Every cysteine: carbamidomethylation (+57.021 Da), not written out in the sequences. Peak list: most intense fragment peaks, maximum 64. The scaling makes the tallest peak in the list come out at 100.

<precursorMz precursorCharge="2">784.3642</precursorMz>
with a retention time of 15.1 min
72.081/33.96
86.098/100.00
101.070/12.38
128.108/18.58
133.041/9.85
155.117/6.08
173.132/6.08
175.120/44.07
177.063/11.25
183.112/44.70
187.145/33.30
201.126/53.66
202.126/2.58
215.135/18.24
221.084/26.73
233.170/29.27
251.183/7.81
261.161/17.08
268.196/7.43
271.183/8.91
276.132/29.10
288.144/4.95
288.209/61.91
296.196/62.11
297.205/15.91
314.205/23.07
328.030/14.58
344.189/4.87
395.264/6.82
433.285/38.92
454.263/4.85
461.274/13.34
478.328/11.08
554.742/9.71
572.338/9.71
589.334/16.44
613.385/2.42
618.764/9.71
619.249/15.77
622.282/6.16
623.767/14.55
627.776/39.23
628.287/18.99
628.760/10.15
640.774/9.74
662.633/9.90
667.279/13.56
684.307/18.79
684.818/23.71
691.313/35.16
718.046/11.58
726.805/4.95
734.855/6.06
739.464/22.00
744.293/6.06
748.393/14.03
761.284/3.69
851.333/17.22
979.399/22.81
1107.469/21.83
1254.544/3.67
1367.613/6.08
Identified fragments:
ion	m/z
y1	175.120
y2	288.209
y5	691.313
y6	851.333
y7	979.399
y8	1107.469
y9	1254.544
y9^2	627.776
y10	1367.613
y10^2	684.307
b2	201.126
b3	314.205
b4	461.274
b5	589.334
y9-H2O^2	618.764
y9-NH3^2	619.249
b2-H2O	183.112
b3-H2O	296.196
a2	173.132
int LF	261.161
int FQ	276.132
immonium V	72.081
immonium L/I	86.098
immonium Q	101.070
immonium C(cam)	133.041
Suggested sequence: VTLFQQCCNELR, very high
Modifications: only the fixed ones
Calculated mass: 1566.7283 Da
Precursor mass error: -9.2 ppm
Bonds covered: 8 of 11
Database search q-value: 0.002
Protein match: Bifunctional inhibitor/plant lipid transfer protein/seed storage helical domain-containing protein (BOLC8T48701H, A0A3P6GH33)
Position in protein: 29-40
Organism: Brassica oleracea
Precursor neutral mass: 1566.714 Da

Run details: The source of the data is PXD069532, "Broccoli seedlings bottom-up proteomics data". The specimen is from Brassica oleracea var. italica. Recorded for this sample: material: seedlings. Digestion of the proteins employed trypsin. Acquired on 6550 iFunnel Q-TOF LC/MS with HCD.